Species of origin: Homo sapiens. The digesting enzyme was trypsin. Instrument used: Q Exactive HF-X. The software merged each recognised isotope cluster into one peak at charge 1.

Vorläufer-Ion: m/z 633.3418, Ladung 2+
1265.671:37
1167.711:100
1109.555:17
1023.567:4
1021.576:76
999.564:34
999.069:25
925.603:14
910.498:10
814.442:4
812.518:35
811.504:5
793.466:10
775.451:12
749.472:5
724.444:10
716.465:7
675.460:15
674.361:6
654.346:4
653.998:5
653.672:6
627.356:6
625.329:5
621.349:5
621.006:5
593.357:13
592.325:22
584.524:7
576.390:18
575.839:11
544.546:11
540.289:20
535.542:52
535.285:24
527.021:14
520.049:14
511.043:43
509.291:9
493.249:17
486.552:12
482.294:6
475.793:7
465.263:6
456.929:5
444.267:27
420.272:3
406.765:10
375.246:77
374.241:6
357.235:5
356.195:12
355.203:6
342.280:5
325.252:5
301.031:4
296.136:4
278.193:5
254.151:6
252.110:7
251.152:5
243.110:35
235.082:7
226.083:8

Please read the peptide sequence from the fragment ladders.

Since the precursor at m/z 633.3418 has charge 2+, its neutral mass is 1264.669 Da.

y ladder from the C-terminus, baseline water + proton = 19.018:
y? 278.193: +259.175 = an unresolved gap
y? 375.246: +97.053 = P
y? 674.361: +299.115 = an unresolved gap
y? 910.498: +236.137 = maybe H + V; order not shown
y? 1023.567: +113.069 = L/I
Step from the last y ion to MH+: 242.11 = maybe E + L/I, or N + Q; order not shown

The b series goes from the N-terminus, and its starting value is a proton (1.007):
b2 243.110: +242.103 = maybe N + Q; order not shown
b3 356.195: +113.085 = L/I
b4 493.249: +137.054 = H
b5 592.325: +99.076 = V
b6 724.444: +132.119 = K(+4.03)

Given the precursor mass, the b ion at 724.444 and the y ion at 375.246 break bonds that are 166.99 apart: S(+79.97)

Reading, N- to C-terminus: [gap 242.103]LHVK(+4.03)S(+79.97)P[gap 259.175] (unresolved stretches are given as masses). Read L as L or I.

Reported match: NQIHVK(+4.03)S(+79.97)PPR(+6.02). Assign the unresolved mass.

242.103 Da is NQ, whose residues add up to 242.102.
259.175 Da is PR(+6.02), whose residues add up to 259.174.
Whole peptide: calculated 1264.669 Da, measured 1264.669.

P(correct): 0.99
Peak labels:
- b2-NH3, 226.08
- b2, 243.11
- y2, 278.19
- b3, 356.20
- y3-H2O, 357.24
- y3, 375.25
- y7-H3PO4++, 406.77
- y4-H3PO4, 444.27
- a4, 465.26
- b4, 493.25
- y5-H3PO4, 576.39
- b5, 592.33
- y5, 674.36
- y6-H3PO4, 675.46
- b6, 724.44
- b7-H3PO4, 793.47
- y7-H3PO4, 812.52
- y7, 910.50
- y8-H3PO4, 925.60
- y8, 1023.57